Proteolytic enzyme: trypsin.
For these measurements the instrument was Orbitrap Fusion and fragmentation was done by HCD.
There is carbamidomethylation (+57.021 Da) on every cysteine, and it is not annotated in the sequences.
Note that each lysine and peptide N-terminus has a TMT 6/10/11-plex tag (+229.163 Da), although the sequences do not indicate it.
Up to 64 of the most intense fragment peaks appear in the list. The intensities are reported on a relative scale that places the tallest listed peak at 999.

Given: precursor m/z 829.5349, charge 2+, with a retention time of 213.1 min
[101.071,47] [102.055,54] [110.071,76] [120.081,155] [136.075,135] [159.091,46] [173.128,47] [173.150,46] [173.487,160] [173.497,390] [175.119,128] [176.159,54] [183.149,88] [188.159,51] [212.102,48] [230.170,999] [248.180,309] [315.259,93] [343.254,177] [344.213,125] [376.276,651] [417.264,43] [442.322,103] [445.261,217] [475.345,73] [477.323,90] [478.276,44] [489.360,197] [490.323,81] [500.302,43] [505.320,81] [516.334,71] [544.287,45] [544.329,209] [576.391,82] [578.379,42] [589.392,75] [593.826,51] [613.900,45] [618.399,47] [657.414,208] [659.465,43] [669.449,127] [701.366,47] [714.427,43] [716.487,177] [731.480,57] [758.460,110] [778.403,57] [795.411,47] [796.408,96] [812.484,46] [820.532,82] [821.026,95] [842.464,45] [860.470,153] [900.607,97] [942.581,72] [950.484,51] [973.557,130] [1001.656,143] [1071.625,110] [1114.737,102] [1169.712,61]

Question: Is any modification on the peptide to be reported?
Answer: No, none.

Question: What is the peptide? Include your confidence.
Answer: NTVLTALGGILK, probability 0.99

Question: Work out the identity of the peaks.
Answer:
- 376.276: y1
- 489.360: y2
- 659.465: y4
- 716.487: y5
- 900.607: y7
- 1001.656: y8
- 1114.737: y9
- 344.213: b1
- 445.261: b2
- 544.329: b3
- 657.414: b4
- 758.460: b5
- 942.581: b7
- 1169.712: b10
- 417.264: a2
- 516.334: a3
- 820.532: parent-H2O 2+
- 821.026: parent-NH3 2+
- 230.170: intact tag

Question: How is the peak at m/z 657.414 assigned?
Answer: m/z: 657.414 | Ion: b4 | Description: the first 4 residues (NTVL), charge 1+

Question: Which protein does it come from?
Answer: Myoglobin (MB, P02189), residues 67 to 78; it is shared, with other genes numbering 4.